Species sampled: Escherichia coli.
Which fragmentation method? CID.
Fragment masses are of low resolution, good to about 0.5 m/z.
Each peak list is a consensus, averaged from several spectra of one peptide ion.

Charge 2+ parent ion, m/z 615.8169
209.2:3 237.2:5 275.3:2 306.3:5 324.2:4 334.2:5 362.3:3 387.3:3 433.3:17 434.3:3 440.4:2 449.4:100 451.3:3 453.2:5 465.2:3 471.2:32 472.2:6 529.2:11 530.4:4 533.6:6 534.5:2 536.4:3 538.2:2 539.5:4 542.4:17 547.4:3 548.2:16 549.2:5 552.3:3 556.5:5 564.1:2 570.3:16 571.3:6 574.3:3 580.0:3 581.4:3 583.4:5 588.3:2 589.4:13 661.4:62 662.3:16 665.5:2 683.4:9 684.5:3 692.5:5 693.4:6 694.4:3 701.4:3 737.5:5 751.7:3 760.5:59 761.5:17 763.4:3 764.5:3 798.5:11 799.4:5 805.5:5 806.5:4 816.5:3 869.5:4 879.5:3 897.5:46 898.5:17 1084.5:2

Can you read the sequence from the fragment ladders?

Given a precursor m/z of 615.8169 and a charge of 2+, the neutral mass equals 1229.619 Da.

The y ladder begins at 19.018 (water plus a proton) and is read from the C-terminus:
y? 275.3: +256.3 = tentatively K/Q + K/Q
y? 362.3: +87.0 = S
y? 433.3: +71.0 = A
y? 548.2: +114.9 = D
y? 661.4: +113.2 = L/I
y? 760.5: +99.1 = V
y? 897.5: +137.0 = H
What remains between the final y ion and the whole peptide (MH+)? 333.1 = maybe F + W, or M(+15.99) + W; order not shown

The b series is read from the N-terminus and starts from a proton (1.007):
b2 334.2: +333.2 = maybe F + W, or M(+15.99) + W; order not shown
b3 471.2: +137.0 = H
b4 570.3: +99.1 = V
b5 683.4: +113.1 = L/I
b6 798.5: +115.1 = D
b7 869.5: +71.0 = A
b? 1084.5: +215.0 = maybe K/Q + S, or N + T; order not shown
From the last b ion to the whole peptide (MH+, less water): 128.1 = K/Q

Between the cleavages of b 1084.5 and y 275.3, by the precursor mass: 128.2 = maybe K/Q, or A + G; order not shown

What the steps support is <333.2>HVLDAS<128.2>(K/Q); they leave the rest open. I and L are not distinguished.

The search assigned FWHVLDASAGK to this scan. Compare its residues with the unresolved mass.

333.2 Da is FW, whose residues add up to 333.148.
128.2 Da is AG, whose residues add up to 128.059.
Calculated mass 1229.619 Da; observed 1229.619 Da.

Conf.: 99%
Annotation:
275.3 → y3
334.2 → b2
362.3 → y4
433.3 → y5
434.3 → y5+i
449.4 → y9^2
453.2 → b3-H2O
471.2 → b3
472.2 → b3+i
542.4 → y10^2 or a4
548.2 → y6
549.2 → y6+i
552.3 → b4-H2O
570.3 → b4
571.3 → b4+i
661.4 → y7
662.3 → y7+i
683.4 → b5
684.5 → b5+i
760.5 → y8
761.5 → y8+i
798.5 → b6
799.4 → b6+i
869.5 → b7
879.5 → y9-H2O
897.5 → y9
898.5 → y9+i
1084.5 → b10